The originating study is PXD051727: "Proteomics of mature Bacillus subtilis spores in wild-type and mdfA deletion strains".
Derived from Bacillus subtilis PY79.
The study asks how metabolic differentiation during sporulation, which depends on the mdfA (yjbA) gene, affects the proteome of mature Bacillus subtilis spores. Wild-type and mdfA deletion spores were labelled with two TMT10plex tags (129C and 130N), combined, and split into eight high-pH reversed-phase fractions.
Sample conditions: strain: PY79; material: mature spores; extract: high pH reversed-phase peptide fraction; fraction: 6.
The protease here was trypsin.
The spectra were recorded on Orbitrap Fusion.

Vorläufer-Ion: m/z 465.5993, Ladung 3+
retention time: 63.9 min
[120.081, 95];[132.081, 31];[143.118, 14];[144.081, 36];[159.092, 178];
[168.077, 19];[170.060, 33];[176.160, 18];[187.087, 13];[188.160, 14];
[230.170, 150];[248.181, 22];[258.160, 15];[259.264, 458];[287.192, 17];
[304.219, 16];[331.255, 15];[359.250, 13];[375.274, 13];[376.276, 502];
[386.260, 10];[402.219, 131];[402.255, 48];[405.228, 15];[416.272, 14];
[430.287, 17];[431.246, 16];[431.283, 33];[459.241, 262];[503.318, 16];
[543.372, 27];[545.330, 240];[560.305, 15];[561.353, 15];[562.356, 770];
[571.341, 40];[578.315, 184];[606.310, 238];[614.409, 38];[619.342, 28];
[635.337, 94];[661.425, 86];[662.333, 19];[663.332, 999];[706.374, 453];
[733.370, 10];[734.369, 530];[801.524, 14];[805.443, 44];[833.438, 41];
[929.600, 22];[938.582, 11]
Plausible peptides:
#1 [TMT6plex]-GDGFGAVWK[TMT6plex], high, 99%
Modified residues: a TMT 6/10/11-plex tag on the N-terminus and a TMT 6/10/11-plex tag on K9; Chemical formula: C60[13C]8H101N13[15N]2O16; Calculated mass: 1393.7760 Da; Explained intensity: 82%; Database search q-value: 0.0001; Protein match: Protein hit (hit, O07513); Location: 112-120; Protein's organism: Bacillus subtilis; Observed mass: 1393.776 Da; Residues the ladder does not order: none
Fragment ions:
  120.08 Imm-F
  159.09 Imm-W
  230.17 tag ion
  287.19 b1
  359.25 y1-NH3
  376.28 y1
  402.22 b2
  431.25 a3
  459.24 b3
  545.33 y2-NH3
  562.36 y2
  578.32 a4
  606.31 b4
  635.34 a5
  661.43 y3
  663.33 b5
  706.37 a6
  734.37 b6
  805.44 a7
  833.44 b7